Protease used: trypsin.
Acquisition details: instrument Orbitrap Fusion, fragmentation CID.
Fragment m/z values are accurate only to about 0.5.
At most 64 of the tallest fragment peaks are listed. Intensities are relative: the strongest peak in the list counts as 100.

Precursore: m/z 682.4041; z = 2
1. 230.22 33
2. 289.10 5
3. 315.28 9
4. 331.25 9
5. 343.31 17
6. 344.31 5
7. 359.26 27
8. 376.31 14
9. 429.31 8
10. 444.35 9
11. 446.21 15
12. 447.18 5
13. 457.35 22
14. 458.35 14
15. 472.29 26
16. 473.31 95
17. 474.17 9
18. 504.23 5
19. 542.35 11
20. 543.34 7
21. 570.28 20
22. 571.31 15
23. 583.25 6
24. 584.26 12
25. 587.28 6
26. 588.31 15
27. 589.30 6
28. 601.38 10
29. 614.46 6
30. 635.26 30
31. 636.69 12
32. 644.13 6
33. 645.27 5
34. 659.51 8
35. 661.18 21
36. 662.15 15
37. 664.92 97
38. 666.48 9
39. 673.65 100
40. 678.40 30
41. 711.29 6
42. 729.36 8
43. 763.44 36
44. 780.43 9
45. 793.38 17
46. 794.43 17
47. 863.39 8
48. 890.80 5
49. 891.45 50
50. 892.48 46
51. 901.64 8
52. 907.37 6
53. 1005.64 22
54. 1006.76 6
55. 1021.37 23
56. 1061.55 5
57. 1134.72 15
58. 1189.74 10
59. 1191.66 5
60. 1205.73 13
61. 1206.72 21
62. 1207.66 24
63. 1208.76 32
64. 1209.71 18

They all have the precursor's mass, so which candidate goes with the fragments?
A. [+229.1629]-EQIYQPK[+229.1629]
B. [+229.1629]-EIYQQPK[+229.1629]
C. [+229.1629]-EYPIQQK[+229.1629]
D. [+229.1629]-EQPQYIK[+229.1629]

B
Series b and y, matched ions: 7 for A, 12 for B, 4 for C and 5 for D.

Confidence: confident, 99%
Ions assigned: 331.25: a1, 359.26: b1 or y1-NH3, 376.31: y1, 444.35: a2, 472.29: b2, 473.31: y2, 474.17: y2 13C, 584.26: y3-NH3, 601.38: y3, 635.26: b3, 673.65: parent-H2O 2+, 729.36: y4, 763.44: b4, 891.45: b5, 892.48: y5, 1005.64: y6, 1006.76: y6 13C